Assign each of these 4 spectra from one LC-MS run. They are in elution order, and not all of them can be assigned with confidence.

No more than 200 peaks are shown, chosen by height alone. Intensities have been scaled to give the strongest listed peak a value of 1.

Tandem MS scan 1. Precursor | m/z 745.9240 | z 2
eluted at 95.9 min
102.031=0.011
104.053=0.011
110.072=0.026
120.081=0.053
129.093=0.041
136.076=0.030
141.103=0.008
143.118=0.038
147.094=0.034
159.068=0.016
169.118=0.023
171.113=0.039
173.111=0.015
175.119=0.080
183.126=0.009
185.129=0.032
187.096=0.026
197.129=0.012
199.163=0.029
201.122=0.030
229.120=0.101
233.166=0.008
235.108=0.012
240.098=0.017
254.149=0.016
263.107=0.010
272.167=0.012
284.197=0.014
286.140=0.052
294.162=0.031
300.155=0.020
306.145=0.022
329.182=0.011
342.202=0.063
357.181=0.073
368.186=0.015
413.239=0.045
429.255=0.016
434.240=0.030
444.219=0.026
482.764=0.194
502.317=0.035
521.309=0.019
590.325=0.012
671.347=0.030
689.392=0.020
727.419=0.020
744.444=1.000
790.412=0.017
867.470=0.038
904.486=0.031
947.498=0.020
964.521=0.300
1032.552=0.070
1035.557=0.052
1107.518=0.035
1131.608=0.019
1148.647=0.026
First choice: VEILAPPVGAVPGDR via the M+1 peak
How sure: confident, 99%
Modifications: none
Protein's organism: Gallus gallus
Residues whose order the peaks leave open: V1-E2, P7-V8, G9-V11, P12-D14
Explained peaks: 175.119 y_1 +R, 444.219 y_4 +PGD, 671.347 y_7 +GAV, 867.470 y_9 +PV, 434.240 y_9^2, 964.521 y_10 +P, 482.764 y_10^2, 1035.557 y_11 +A, 1148.647 y_12 +L, 229.120 b_2 +VE, 342.202 b_3 +I, 947.498 y_10-17, 1131.608 y_12-17, 201.122 a_2, 143.118 internal AV-28, 171.113 internal AV, 185.129 internal LA, 197.129 internal PV, 254.149 internal PVG, 521.309 internal PPVGAV

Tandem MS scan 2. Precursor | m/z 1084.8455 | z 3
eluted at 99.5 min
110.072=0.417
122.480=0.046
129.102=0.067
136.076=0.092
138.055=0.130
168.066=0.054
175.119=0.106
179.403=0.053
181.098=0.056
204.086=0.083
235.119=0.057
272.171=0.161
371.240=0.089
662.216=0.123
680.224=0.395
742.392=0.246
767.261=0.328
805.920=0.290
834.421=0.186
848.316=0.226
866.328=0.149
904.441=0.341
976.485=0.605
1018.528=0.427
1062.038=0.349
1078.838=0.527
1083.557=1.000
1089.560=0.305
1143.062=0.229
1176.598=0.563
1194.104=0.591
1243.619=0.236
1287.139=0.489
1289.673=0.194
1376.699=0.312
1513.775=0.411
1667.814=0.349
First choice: DN(-17.03)GDGTHSVTYSPTAVGPHSLSIAYGGQEVPR
How sure: leaning, 65%
Explained peaks: 175.119 y_1 +R, 272.171 y_2 +P, 371.240 y_3 +V, 742.392 y_7, 976.485 y_9 +AY, 1089.560 y_10 +I, 1176.598 y_11 +S, 1289.673 y_12 +L, 1376.699 y_13 +S, 1513.775 y_14 +H, 805.920 y_15^2 +P, 1667.814 y_16 +G, 834.421 y_16^2, 1018.528 y_20^2, 1062.038 y_21^2 +S, 1194.104 y_23^2 +TY, 1243.619 y_24^2 +V, 1287.139 y_25^2 +S, 680.224 b_7, 767.261 b_8 +S, 866.328 b_9 +V, 662.216 b_7-18, 848.316 b_9-18, 1078.838 parent-18^3, 235.119 internal PH, 110.072 imm H, 136.076 imm Y

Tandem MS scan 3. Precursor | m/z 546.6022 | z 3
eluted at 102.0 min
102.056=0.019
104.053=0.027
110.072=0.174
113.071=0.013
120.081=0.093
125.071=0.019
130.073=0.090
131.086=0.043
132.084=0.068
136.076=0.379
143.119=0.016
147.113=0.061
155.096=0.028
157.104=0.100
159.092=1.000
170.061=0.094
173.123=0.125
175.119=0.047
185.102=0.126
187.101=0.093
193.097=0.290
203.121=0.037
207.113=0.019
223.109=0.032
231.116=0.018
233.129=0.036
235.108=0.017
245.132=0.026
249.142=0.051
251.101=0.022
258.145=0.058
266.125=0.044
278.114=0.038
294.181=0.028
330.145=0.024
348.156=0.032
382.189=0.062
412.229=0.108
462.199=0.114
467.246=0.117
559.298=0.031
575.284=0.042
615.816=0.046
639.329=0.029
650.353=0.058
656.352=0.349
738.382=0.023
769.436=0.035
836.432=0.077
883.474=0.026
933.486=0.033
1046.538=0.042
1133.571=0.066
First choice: GYWPSYNIPFHQK via the M+1 peak
How sure: confident, 99%
Modifications: none
Protein's organism: Gallus gallus
Residues whose order the peaks leave open: G1-W3, H11-Q12
Explained peaks: 147.113 y_1 +K, 412.229 y_3 +HQ, 559.298 y_4 +F, 656.352 y_5 +P, 769.436 y_6 +I, 883.474 y_7 +N, 1046.538 y_8 +Y, 1133.571 y_9 +S, 615.816 y_10^2 +P, 258.145 y_2-17, 639.329 y_5-17, 193.097 a_2, 223.109 internal SY-28, 251.101 internal SY, 266.125 internal HQ, 278.114 internal YN, 330.145 internal PSY-18, 348.156 internal PSY, 382.189 internal PFH, 462.199 internal PSYN, 575.284 internal PSYNI, 110.072 imm H, 120.081 imm F, 136.076 imm Y, 159.092 imm W

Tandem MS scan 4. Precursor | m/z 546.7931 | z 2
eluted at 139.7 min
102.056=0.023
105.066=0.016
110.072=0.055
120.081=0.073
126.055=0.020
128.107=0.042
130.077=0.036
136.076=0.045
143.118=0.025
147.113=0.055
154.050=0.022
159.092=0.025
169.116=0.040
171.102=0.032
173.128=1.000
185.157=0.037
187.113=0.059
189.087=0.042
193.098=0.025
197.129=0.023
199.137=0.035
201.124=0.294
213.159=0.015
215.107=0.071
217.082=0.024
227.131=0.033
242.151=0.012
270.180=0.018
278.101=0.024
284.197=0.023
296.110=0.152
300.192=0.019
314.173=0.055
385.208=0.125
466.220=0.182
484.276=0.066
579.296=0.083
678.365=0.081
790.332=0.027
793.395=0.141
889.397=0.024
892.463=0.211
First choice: SIVDVIGIC(+45.99)K
How sure: confident, 99%
Modifications: methylthio (MMTS) blocking on C9
Protein's organism: Gallus gallus
Specificity: one end was not made by the enzyme
Residues whose order the peaks leave open: S1-I2, G7-I8
Explained peaks: 147.113 y_1 +K, 296.110 y_2 +C(+45.99), 466.220 y_4 +GI, 579.296 y_5 +I, 678.365 y_6 +V, 793.395 y_7 +D, 892.463 y_8 +V, 201.124 b_2 +SI, 300.192 b_3 +V, 278.101 y_2-18, 173.128 a_2, 213.159 internal IV, 270.180 internal VIG, 284.197 internal IGI, 314.173 internal VDV, 385.208 internal DVIG

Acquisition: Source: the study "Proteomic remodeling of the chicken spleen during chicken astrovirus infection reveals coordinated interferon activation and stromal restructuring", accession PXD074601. The sample was obtained from Gallus gallus. The study asks how chicken astrovirus infection, linked to white chick syndrome, changes the spleen proteome. Twenty-one-day-old specific-pathogen-free White Leghorn chickens were orally infected with the virus or given PBS, and spleens taken 4 days later were compared by label-free quantitative proteomics and integrated with earlier RNA-seq data. The sample: strain: specific-pathogen-free White Leghorn; material: spleen; time: 4 days post-infection. Digestion was done with trypsin. Measurements were performed with Q Exactive as the instrument.